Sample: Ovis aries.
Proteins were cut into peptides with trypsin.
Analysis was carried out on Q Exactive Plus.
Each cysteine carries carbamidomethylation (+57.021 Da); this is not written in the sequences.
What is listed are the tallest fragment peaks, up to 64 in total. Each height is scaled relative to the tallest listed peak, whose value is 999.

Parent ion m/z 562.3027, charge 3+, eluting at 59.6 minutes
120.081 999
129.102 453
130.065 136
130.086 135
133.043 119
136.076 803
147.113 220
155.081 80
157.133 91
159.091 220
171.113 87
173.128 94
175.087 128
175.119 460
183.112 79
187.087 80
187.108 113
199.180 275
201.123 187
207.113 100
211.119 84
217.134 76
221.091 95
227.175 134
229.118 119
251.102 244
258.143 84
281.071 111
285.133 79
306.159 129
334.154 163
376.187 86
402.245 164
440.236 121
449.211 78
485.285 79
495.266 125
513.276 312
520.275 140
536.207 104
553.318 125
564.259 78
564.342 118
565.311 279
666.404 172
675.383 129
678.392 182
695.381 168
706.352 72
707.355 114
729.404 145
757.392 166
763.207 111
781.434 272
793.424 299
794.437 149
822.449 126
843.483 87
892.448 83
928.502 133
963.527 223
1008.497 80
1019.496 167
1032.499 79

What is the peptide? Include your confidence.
{"ARPSTPFFDLLQHR": "99%"}

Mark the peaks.
120.08 -> imm F, 175.12 -> y1, 513.28 -> b5, 781.43 -> y6, 666.40 -> y5, 1019.50 -> b9, 757.39 -> b7, 729.40 -> a7, 928.50 -> y7, 553.32 -> y4, 495.27 -> b5-H2O, 440.24 -> y3, 376.19 -> internal FDL, 211.12 -> b2-NH3, 485.29 -> a5

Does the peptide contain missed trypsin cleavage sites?
Zero.

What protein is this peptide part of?
Uncharacterized protein (JEQ12_013451, A0A6P3E459), residues 174 to 187; the same sequence is also encoded elsewhere (other genes: 1).